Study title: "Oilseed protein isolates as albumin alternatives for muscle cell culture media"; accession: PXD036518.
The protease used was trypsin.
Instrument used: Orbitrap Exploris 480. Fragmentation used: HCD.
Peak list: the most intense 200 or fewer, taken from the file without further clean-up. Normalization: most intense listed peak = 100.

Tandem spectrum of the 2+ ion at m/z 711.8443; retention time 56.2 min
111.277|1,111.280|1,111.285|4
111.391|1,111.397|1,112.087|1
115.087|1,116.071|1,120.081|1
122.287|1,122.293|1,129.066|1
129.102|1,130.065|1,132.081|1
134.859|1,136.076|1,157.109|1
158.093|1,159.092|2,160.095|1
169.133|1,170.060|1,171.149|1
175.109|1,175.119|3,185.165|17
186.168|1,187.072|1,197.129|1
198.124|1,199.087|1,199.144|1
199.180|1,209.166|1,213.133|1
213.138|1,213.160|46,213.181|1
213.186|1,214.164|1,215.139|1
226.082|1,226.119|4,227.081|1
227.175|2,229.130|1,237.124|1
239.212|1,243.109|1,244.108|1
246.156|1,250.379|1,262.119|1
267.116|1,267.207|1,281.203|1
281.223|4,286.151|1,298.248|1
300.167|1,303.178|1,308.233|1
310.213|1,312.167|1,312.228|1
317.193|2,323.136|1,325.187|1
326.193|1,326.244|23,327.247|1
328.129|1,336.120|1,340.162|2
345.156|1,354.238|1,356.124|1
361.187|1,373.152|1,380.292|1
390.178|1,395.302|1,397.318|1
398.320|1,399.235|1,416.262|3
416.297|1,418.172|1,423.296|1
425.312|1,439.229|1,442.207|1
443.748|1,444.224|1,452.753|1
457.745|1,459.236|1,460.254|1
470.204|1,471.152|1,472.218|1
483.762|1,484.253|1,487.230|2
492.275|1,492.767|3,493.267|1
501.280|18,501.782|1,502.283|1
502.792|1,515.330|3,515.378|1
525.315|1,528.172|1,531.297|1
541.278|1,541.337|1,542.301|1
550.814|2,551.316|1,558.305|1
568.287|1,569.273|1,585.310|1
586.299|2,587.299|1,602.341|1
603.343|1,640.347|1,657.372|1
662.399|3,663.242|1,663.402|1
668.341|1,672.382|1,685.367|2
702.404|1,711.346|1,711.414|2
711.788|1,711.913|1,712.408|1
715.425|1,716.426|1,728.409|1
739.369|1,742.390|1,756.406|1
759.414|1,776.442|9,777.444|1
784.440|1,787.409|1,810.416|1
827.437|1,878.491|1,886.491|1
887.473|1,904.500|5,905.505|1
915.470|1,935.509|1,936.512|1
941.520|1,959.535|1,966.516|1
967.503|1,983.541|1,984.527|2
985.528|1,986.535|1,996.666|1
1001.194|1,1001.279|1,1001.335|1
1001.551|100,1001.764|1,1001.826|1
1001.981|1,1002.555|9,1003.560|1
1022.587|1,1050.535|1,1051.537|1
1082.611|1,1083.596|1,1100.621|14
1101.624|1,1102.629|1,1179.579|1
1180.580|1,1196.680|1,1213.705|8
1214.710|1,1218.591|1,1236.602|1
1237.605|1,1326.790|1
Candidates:
- WGEDGYIWIQR, 90%
PTMs: none
Formula: C67H91N17O18
Monoisotopic mass: 1421.6728 Da
Mass error: +0.9 ppm
Intensity explained: 5%
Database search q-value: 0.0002
Observed mass: 1421.674 Da
Specificity: one end was not made by the enzyme
Residues whose order the peaks leave open: none
Annotation: [(175.119, "y1"), (416.262, "y3"), (159.092, "immonium W"), (1236.602, "y10"), (935.509, "y7"), (602.341, "y4"), (715.425, "y5"), (1050.535, "y8"), (1237.605, "y10 isotope"), (1179.579, "y9"), (303.178, "y2"), (878.491, "y6"), (244.108, "b2"), (936.512, "y7 isotope"), (373.152, "b3"), (1051.537, "y8 isotope"), (716.426, "y5 isotope"), (603.343, "y4 isotope"), (158.093, "y1-17"), (136.076, "immonium Y"), (399.235, "y3-17"), (286.151, "y2-17"), (112.087, "immonium R-17"), (1180.580, "y9 isotope"), (1218.591, "y10-18"), (585.310, "y4-17"), (160.095, "immonium W isotope"), (345.156, "a3"), (157.109, "y1-18")]